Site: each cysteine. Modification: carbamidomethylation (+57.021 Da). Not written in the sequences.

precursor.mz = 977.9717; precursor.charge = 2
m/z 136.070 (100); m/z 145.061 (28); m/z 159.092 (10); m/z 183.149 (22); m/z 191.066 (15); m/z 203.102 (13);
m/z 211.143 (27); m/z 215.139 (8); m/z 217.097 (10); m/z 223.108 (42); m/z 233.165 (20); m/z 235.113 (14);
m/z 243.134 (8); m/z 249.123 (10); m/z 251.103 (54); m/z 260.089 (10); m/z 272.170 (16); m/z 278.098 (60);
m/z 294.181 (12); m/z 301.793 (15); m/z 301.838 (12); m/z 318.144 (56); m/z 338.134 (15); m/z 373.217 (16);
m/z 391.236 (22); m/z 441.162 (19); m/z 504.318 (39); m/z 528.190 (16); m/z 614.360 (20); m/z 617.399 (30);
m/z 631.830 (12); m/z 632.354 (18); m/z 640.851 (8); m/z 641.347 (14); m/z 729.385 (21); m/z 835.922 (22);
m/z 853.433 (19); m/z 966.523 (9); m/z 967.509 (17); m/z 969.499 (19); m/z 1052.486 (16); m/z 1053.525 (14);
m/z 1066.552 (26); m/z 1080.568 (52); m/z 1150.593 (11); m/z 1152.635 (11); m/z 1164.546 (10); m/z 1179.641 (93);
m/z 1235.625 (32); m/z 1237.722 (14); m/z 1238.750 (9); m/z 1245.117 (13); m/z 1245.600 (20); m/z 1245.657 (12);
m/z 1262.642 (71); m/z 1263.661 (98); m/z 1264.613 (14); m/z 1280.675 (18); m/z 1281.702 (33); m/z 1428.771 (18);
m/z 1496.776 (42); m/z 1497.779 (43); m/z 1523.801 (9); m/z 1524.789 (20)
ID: LPPPVLSFDNVTFSYSGD (prob. 0.99)
Molecular formula: C91H131N19O29
Monoisotopic mass: 1953.9360 Da
Error: -3.7 ppm
Matched intensity: 40%
Protein match: ABC transporter domain-containing protein (SMACR_05099, A0A8S8ZWU8)
Location: 387-404
Taxon: Sordaria macrospora
Observed mass: 1953.929 Da
Specificity: one end was not made by the enzyme
Fragment matches: 183.15 (a(2)) | 191.07 (y(2)) | 211.14 (b(2)) | 260.09 (y(3)-H2O) | 278.10 (y(3)) | 294.18 (int PPV) | 338.13 (int SYS) | 391.24 (int PPPV) | 441.16 (y(4)) | 504.32 (b(5)) | 528.19 (y(5)) | 617.40 (b(6)) | 966.52 (b(9)) | 1080.57 (b(10)) | 1179.64 (b(11)) | 1263.66 (b(12)-NH3) | 1280.68 (b(12)) | 1496.78 (b(14)-H2O) | 1497.78 (b(14)-NH3)

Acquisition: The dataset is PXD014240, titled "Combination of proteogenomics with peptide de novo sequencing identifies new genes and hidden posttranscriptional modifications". Sample origin: Sordaria macrospora. Sample details: strain: R19027 (wild type); genotype: wild type; genome: PRJNA391581; material: mycelium; time: 7 days; medium: BMM liquid medium; method: trypsin digestion, pH 8. Protease: trypsin.